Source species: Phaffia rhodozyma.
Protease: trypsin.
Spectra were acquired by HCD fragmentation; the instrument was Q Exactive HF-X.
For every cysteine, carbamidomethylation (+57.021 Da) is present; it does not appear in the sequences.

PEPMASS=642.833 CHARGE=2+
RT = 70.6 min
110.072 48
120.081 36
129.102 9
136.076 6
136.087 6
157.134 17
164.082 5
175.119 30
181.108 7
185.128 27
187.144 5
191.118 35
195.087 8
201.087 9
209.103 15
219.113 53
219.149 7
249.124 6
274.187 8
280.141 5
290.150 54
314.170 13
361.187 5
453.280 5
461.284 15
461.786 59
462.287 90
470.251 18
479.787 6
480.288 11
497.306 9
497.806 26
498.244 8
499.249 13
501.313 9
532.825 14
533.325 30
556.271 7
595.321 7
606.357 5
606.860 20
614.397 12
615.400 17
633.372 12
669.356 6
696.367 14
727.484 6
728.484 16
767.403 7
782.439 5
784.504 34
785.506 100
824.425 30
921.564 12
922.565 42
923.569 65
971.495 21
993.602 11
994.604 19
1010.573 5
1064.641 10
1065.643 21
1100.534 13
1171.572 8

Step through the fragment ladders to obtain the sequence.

Precursor m/z = 642.833, charge = 2+, neutral mass = 1283.651 Da.

y series, C-terminal residue first, counted from water plus a proton (19.018):
y1 175.119: +156.101 = R
y? 595.321: +420.202 = an unread stretch
y? 696.367: +101.046 = T
y? 767.403: +71.036 = A
y? 824.425: +57.022 = G
y? 971.495: +147.070 = F
y? 1100.534: +129.039 = E
y? 1171.572: +71.038 = A
From: last y ion; to: whole peptide (MH+); difference: 113.09 = L/I

From a start of one proton (1.007), the b ions read from the N-terminal end:
b2 185.128: +184.121 = possibly A + L/I (order not shown)
b3 314.170: +129.042 = E

These singly charged ions give only part of the sequence: LAEFGAT[420.202]R. Read L as L or I.

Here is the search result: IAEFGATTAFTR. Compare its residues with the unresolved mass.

420.202: TAFT, 420.201 by calculation
The whole peptide comes to 1283.651 Da, against 1283.651 measured.

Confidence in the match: 99%
Annotation: 175.119: y1 | 595.321: y5 | 696.367: y6 | 767.403: y7 | 824.425: y8 | 971.495: y9 | 1100.534: y10 | 1171.572: y11 | 185.128: b2 | 314.170: b3 | 157.134: a2 | 120.081: imm(F)
Likely interfering peptide: AFAAHGLLQVVR, 2+, precursor 641.37. Ions: 219.113: b2 | 274.187: y2 | 290.150: b3 | 361.187: b4 | 498.244: b5 | 501.313: y4 | 614.397: y5 | 727.484: y6 | 784.504: y7 | 921.564: y8